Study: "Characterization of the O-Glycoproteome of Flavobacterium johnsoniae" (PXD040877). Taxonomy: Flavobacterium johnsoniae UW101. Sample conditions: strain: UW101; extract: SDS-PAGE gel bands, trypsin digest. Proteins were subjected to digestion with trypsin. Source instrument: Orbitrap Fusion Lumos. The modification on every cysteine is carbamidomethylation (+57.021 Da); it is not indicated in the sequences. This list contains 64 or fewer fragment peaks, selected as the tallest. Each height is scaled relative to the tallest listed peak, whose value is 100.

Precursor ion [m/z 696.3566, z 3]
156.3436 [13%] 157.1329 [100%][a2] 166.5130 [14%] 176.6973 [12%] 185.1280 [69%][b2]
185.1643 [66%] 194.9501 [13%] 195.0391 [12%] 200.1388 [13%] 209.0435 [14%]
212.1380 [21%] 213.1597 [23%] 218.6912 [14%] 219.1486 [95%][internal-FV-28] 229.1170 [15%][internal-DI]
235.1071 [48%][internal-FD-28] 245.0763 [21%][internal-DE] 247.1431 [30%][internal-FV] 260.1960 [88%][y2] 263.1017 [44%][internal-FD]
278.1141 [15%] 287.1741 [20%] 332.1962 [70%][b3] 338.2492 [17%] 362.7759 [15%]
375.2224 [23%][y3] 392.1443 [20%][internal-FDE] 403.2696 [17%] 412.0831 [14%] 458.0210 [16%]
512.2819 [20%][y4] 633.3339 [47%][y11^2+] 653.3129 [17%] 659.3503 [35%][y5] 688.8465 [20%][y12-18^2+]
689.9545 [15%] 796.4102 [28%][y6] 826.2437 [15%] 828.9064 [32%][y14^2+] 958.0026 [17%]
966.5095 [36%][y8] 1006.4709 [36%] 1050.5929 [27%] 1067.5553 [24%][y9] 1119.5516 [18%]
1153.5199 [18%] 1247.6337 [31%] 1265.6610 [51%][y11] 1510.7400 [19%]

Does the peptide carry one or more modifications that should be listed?
Nope.

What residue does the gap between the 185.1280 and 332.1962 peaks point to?
The peaks are 147.0682 apart, matching phenylalanine (F) with residue mass 147.0684.

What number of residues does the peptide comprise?
It has 18 residues.

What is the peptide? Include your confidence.
  ALFVFDEPTTGLHFHDIK (very strong, 99%)

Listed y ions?
y2, y3, y4, y5, y6, y8, y9, y11 and y14.